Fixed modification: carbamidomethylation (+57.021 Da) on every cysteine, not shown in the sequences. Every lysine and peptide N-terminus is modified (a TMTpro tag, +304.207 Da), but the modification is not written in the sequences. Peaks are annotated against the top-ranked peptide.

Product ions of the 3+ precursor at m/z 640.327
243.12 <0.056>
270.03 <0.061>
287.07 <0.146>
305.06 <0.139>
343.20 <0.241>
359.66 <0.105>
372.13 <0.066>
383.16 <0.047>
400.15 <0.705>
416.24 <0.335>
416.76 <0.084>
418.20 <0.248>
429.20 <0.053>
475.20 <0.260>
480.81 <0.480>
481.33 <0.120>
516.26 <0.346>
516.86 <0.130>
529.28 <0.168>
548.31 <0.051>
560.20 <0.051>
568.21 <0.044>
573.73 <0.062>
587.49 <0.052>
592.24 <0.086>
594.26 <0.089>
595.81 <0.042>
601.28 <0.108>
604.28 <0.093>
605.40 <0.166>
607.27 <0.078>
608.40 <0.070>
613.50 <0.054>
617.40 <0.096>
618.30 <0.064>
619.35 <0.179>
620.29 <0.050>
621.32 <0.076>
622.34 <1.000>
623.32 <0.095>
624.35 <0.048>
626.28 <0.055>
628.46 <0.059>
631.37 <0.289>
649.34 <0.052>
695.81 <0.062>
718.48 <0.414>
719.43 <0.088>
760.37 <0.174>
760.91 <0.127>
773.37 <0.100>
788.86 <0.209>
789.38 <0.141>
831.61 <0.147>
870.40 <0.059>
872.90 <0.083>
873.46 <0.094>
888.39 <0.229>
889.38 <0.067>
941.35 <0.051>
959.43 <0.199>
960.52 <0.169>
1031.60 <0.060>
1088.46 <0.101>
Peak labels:
| m/z | ion |
|---|---|
| 343.20 | y3 +PAR |
| 400.15 | y4 +G |
| 529.28 | y5 +E |
| 773.37 | y7 +ED |
| 888.39 | y8 +D |
| 959.43 | y9 +A |
| 1088.46 | y10 +E |
| 548.31 | b3 +ATA |
| 619.35 | b4 +A |
| 718.48 | b5 +V |
| 831.61 | b6 +L |
| 416.24 | b6++ |
| 1031.60 | b8 +EA |
| 516.26 | b8++ |
| 573.73 | b9++ +D |
| 695.81 | b11++ +ED |
| 760.37 | b12++ +E |
| 788.86 | b13++ +G |
| 872.90 | b15++ +PA |
| 383.16 | y4-NH3 |
| 626.28 | y6-H2O |
| 870.40 | y8-H2O |
| 941.35 | y9-H2O |
| 592.24 | y11-H2O++ |
| 601.28 | y11++ or b4-H2O |
| 620.29 | b4 13C |
| 719.43 | b5 13C |
| 889.38 | y8 13C |
Candidate sequences:
1. ATAAVLEADEDEGPAR (confident)
Modified residues: only the fixed ones
Formula: C74[13C]7H132N20[15N]2O31
Monoisotopic mass: 1917.9604 Da
Matched intensity: 47%
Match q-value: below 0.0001
From protein: Methionine synthase (KY5_1460c, A0A291Q4M2)
Position in protein: 900-915
Stretches of unproven order: A1-A3, E10-D11, P14-A15

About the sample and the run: Species of origin: Streptomyces formicae. Experimental condition: material: whole-cell biomass; medium: SFM agar; time: 5 days growth. Protein cleavage by trypsin. These are CID spectra acquired on Orbitrap Eclipse. Fragment m/z values are accurate only to about 0.5.